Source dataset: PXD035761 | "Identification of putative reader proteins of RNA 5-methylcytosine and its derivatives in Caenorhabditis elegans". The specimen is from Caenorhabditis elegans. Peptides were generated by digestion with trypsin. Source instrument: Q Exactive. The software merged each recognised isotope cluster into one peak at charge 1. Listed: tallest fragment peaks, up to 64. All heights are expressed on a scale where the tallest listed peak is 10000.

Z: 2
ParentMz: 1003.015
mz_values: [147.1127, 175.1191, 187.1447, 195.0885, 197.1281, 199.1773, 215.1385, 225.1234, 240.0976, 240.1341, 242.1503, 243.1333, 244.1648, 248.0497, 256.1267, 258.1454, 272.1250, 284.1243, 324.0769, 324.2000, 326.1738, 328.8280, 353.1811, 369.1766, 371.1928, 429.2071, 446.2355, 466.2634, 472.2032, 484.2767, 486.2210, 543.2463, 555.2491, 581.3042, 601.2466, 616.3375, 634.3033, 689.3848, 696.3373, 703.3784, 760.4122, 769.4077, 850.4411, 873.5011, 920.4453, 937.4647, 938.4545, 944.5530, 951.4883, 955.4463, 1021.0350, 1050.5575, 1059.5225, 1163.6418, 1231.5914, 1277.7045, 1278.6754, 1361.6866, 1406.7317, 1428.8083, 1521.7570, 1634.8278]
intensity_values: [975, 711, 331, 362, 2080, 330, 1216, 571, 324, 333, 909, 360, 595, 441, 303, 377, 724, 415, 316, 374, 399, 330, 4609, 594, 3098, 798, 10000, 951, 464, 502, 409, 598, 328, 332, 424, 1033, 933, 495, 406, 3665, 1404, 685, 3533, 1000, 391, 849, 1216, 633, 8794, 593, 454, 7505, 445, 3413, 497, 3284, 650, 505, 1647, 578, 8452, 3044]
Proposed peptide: ELQIDENLVTFSGLPSSR
Reliability: very strong, 99%
Other possibilities: n/a
Molecular formula: C87H141N23O31 | Theoretical neutral mass: 2004.0164 Da | Matched intensity: 75% | Backbone bonds with an ion: 12 of 17 | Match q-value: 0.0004 | Residues whose order the peaks leave open: E1-L2, E6-N7, G13-L14, P15-S17
Peaks accounted for: y1 (175.1191), y4 (446.2355), y6 (616.3375), y7 (703.3784), y8 (850.4411), y9 (951.4883), y10 (1050.5575), y11 (1163.6418), y13 (1406.7317), y14 (1521.7570), y15 (1634.8278), b2 (243.1333), b3 (371.1928), b4 (484.2767), y4-NH3 (429.2071), b2-H2O (225.1234), b3-H2O (353.1811), b4-H2O (466.2634), b8-H2O (937.4647), b8-NH3 (938.4545), a2 (215.1385), internal SGL-H2O (240.1341), internal LQ (242.1503), internal SGL (258.1454), internal PSS (272.1250), internal IDEN (472.2032), internal QIDE (486.2210)